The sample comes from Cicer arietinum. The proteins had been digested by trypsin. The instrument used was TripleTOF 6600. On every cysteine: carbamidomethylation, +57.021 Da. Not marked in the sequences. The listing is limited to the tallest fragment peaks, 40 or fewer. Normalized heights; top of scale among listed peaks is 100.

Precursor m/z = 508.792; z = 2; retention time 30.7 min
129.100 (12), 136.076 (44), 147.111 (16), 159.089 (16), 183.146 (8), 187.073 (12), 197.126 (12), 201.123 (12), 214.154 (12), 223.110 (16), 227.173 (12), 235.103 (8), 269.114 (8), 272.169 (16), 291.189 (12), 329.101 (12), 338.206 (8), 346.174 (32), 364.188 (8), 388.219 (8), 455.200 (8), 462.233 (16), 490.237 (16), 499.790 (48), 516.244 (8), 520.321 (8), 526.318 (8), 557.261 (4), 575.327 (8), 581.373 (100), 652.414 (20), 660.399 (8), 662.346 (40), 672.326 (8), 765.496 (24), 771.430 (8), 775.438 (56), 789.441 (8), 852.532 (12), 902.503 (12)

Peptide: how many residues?
The peptide is 8 residues long.

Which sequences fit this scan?
QILSIWEK 98%

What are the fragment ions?
147.111 is y1 +K, 462.233 is y3 +WE, 575.327 is y4 +I, 662.346 is y5 +S, 775.438 is y6 +L, 388.219 is y6^2, 338.206 is b3-17, 214.154 is a2, 499.790 is precursor-18^2, 516.244 is internal SIWE, 159.089 is immonium W

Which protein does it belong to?
fructokinase (LOC101507630, A0A1S2XEB0), residues 191 to 198.

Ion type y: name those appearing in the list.
y1, y3, y4, y5 and y6.

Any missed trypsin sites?
None present.

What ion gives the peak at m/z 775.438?
Identity of m/z 775.438: y6 - the last 6 residues (LSIWEK), charge 1+.